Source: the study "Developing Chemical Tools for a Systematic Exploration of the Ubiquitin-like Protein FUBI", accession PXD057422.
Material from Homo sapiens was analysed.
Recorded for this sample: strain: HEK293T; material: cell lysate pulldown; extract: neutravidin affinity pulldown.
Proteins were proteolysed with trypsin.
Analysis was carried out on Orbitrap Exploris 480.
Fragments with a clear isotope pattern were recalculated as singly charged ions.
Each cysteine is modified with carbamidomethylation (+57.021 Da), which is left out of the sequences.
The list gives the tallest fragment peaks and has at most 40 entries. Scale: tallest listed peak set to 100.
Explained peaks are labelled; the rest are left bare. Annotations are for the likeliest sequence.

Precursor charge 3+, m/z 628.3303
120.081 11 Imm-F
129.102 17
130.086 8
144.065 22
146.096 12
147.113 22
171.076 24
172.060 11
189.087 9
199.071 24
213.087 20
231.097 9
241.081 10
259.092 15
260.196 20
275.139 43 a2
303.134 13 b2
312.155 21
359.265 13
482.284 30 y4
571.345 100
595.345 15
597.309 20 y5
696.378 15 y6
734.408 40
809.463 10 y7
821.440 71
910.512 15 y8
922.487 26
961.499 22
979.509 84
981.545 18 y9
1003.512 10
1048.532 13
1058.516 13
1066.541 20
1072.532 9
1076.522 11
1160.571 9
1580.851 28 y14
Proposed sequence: (+26.02)-EFTQQNKATLVDHGIR [35%]
Precursor neutral mass: 1881.969 Da